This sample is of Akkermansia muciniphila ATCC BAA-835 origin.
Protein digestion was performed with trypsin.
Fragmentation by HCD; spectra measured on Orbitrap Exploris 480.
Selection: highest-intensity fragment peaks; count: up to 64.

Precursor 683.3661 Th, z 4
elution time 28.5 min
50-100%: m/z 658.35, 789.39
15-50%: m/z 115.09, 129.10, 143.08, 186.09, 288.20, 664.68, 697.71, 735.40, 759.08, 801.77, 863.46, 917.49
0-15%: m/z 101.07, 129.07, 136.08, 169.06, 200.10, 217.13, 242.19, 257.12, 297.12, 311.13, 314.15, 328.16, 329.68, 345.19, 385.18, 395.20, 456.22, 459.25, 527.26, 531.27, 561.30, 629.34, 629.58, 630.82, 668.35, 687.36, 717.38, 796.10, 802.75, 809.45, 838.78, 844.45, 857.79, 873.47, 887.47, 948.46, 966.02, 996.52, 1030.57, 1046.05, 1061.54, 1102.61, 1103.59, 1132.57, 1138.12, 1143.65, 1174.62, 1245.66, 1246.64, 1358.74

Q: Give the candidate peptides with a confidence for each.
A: AAGQQAIVSNREAGYALIKMPSGEIR [almost certain]

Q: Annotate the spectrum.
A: {"658.35": "y6", "789.39": "y7", "801.77": "y22(3+)", "759.08": "y21(3+)", "917.49": "y8", "115.09": "a2", "143.08": "b2", "735.40": "y20(3+)", "863.46": "y24(3+)", "697.71": "y19(3+)", "186.09": "internal GQ", "288.20": "y2", "664.68": "y18(3+)", "459.25": "y8(2+)", "1030.57": "y9", "101.07": "Imm-Q", "328.16": "b4", "200.10": "b3", "329.68": "y6(2+)", "257.12": "internal QQ", "1046.05": "y19(2+)", "456.22": "b5", "242.19": "internal IK", "314.15": "internal GQQ", "385.18": "internal AGQQ", "129.07": "internal AG", "311.13": "b4-17", "1138.12": "y21(2+)", "136.08": "Imm-Y", "996.52": "y18(2+)", "395.20": "y7(2+)", "1143.65": "y10", "561.30": "y5", "844.45": "y23(3+)", "887.47": "y16-17(2+)", "527.26": "b6"}

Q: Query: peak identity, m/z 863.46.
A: At m/z 863.46: y24(3+), corresponding to the last 24 residues (GQQAIVSNREAGYALIKMPSGEIR), charge 3+.